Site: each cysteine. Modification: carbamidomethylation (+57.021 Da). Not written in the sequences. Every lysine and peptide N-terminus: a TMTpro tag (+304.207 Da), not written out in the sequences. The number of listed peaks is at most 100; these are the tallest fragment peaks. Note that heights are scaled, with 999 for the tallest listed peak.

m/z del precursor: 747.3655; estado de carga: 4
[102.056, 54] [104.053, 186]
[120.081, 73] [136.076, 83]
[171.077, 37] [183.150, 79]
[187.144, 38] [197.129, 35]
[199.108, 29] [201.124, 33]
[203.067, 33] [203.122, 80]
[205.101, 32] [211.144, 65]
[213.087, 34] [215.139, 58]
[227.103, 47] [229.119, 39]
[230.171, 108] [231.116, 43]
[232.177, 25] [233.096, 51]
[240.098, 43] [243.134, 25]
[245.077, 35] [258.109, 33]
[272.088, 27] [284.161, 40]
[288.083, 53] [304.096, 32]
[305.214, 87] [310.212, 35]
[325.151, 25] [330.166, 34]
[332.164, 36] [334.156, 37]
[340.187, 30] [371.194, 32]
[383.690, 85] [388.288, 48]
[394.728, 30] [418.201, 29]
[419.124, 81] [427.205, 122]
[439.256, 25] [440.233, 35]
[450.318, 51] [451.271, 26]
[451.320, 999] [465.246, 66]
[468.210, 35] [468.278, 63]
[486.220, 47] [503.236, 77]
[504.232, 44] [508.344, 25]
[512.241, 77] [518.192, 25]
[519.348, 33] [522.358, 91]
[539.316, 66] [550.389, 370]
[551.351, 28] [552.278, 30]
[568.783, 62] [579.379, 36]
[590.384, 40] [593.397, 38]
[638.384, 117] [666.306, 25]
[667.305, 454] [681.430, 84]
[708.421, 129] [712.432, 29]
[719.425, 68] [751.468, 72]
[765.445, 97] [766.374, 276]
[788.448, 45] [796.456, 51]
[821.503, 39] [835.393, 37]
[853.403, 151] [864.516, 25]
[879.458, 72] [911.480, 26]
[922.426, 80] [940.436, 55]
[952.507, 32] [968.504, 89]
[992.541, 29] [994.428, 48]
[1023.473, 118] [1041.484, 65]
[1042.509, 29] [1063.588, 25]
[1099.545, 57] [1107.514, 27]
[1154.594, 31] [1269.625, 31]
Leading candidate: CSDVSSTIDSSLTMVMGDDMVK
Confidence: 0.99
Lower-ranked matches: none close
Calculated mass: 2985.4300 Da
Precursor error: +1.0 ppm
Matched intensity: 55%
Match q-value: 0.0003
Measured neutral mass: 2985.433 Da
Order not fixed by the main ion series: I8-V15
Identified fragments: 451.320 -> y1+ | 550.389 -> y2+ | 681.430 -> y3+ | 796.456 -> y4+ | 911.480 -> y5+ | 968.504 -> y6+ | 1099.545 -> y7+ | 465.246 -> b1+ | 552.278 -> b2+ | 667.305 -> b3+ | 766.374 -> b4+ | 853.403 -> b5+ | 940.436 -> b6+ | 1041.484 -> b7+ | 835.393 -> b5-H2O+ | 922.426 -> b6-H2O+ | 1023.473 -> b7-H2O+ | 187.144 -> int(TI-CO) | 197.129 -> int(TI-H2O) | 201.124 -> int(SL) | 203.067 -> int(SD) | 203.122 -> int(MV-CO) | 205.101 -> int(TM-CO) | 215.139 -> int(TI) | 229.119 -> int(ID) | 231.116 -> int(MV) | 233.096 -> int(TM) | 288.083 -> int(GDD) | 304.096 -> int(MGD) | 330.166 -> int(TID) | 332.164 -> int(TMV) | 419.124 -> int(MGDD) | 104.053 -> M immonium | 305.214 -> cleaved tag

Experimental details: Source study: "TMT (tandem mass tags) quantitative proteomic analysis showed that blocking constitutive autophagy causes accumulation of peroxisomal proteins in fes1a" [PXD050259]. This one is from Arabidopsis thaliana. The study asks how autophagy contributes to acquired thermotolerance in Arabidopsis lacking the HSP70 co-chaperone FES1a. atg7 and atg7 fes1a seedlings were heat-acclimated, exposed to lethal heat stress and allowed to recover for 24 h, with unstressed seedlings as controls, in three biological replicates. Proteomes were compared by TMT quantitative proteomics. Conditions of this sample: material: seedlings; medium: MS solid medium. Digestion enzyme: trypsin. Spectra were acquired by HCD fragmentation; the instrument was Q Exactive HF.